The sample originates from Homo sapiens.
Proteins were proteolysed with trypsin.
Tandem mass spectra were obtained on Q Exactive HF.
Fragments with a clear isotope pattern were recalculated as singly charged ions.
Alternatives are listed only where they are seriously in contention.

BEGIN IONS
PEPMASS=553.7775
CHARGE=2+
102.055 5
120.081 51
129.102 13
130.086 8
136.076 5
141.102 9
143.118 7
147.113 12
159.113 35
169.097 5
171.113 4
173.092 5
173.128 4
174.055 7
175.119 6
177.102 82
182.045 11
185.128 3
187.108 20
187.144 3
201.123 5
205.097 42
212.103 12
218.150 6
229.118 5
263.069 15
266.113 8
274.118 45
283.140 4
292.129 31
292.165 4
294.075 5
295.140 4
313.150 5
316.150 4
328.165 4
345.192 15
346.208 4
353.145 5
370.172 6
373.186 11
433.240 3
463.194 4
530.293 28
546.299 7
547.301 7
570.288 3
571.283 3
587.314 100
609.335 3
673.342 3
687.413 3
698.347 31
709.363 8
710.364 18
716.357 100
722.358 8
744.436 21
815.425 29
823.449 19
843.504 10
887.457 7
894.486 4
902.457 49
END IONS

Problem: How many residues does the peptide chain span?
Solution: Its length is 11 residues.

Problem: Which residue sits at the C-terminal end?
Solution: Lysine, symbol K.

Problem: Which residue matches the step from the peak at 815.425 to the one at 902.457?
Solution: The distance between the peaks is 87.032, which fits the residue mass of serine (S), 87.032.

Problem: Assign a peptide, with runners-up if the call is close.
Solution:
1. GFSVEGPSQAK (near certain)

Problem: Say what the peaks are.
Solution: 147.113 -> y1 | 218.150 -> y2 | 346.208 -> y3 | 433.240 -> y4 | 530.293 -> y5 | 587.314 -> y6 | 716.357 -> y7 | 815.425 -> y8 | 902.457 -> y9 | 205.097 -> b2 | 292.129 -> b3 | 129.102 -> y1-H2O | 130.086 -> y1-NH3 | 201.123 -> y2-NH3 | 570.288 -> y6-NH3 | 698.347 -> y7-H2O | 274.118 -> b3-H2O | 373.186 -> b4-H2O | 177.102 -> a2 | 159.113 -> internal SV-CO | 169.097 -> internal SV-H2O | 187.108 -> internal SV | 229.118 -> internal VE | 295.140 -> internal PSQ-H2O | 313.150 -> internal PSQ | 316.150 -> internal SVE | 370.172 -> internal GPSQ | 102.055 -> imm E | 120.081 -> imm F

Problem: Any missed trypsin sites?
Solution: None were missed.

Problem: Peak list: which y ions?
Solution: y1, y2, y3, y4, y5, y6, y7, y8 and y9.